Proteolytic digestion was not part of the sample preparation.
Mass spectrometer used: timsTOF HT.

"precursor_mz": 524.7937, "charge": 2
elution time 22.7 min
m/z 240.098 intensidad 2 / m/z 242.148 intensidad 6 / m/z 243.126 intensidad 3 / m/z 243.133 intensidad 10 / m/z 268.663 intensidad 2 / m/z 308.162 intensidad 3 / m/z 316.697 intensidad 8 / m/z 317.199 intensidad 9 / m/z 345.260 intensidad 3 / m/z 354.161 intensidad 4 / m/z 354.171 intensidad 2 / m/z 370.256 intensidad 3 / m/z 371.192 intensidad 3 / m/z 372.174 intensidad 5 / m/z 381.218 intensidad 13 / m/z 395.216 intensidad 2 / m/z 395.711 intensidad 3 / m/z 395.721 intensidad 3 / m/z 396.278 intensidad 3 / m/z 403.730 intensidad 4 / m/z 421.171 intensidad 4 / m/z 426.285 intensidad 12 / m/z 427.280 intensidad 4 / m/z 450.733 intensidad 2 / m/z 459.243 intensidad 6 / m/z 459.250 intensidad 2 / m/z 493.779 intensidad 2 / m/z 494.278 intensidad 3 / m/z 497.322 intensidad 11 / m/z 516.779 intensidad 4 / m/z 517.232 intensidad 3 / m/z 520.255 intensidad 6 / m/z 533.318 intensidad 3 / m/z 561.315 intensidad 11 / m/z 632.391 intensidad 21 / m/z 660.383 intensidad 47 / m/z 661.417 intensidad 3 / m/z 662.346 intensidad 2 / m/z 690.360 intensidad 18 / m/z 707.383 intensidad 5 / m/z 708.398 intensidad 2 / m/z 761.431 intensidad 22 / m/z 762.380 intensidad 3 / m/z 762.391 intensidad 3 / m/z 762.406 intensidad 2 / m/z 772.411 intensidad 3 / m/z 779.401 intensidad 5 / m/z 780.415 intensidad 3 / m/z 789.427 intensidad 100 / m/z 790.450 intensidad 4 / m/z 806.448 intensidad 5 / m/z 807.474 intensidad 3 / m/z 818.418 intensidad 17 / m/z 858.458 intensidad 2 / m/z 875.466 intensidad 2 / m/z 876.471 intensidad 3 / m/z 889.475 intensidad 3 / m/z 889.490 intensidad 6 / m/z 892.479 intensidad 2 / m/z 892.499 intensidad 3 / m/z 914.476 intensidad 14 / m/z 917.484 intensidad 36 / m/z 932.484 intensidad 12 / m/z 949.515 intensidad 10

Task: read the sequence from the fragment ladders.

Neutral precursor mass: 1047.573 Da, from m/z 524.7937 at charge 2+.

y series, C-terminal residue first, counted from water plus a proton (19.018):
y? 779.401: +760.383 = an open gap
y? 892.479: +113.078 = L/I
y? 949.515: +57.036 = G
Final y -> MH+: 99.07 = V

For the b series, read from the N-terminus and start from a proton (1.007):
b? 426.285: +425.278 = an open gap
b? 497.322: +71.037 = A
b? 660.383: +163.061 = Y
b? 789.427: +129.044 = E
b? 917.484: +128.057 = Q
Step from the last b ion to MH+ less water: 113.09 = L/I

Given the precursor mass, the b ion at 426.285 and the y ion at 779.401 break bonds that are 156.10 apart: R

Match: VGIRAYEQL, calculated mass 1047.571 Da. Note that the steps do not separate L from I.

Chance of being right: 99%
Annotation: 779.401 is y6, 892.479 is y7, 949.515 is y8, 426.285 is b4, 497.322 is b5, 660.383 is b6, 789.427 is b7, 395.216 is b7++, 917.484 is b8, 459.243 is b8++, 242.148 is y2-H2O, 243.133 is y2-NH3, 371.192 is y3-H2O, 372.174 is y3-NH3, 762.380 is y6-NH3, 875.466 is y7-NH3, 932.484 is y8-NH3, 772.411 is b7-NH3, 450.733 is b8-NH3++, 632.391 is a6, 761.431 is a7, 889.490 is a8, 421.171 is internal YEQ, 520.255 is internal RAYE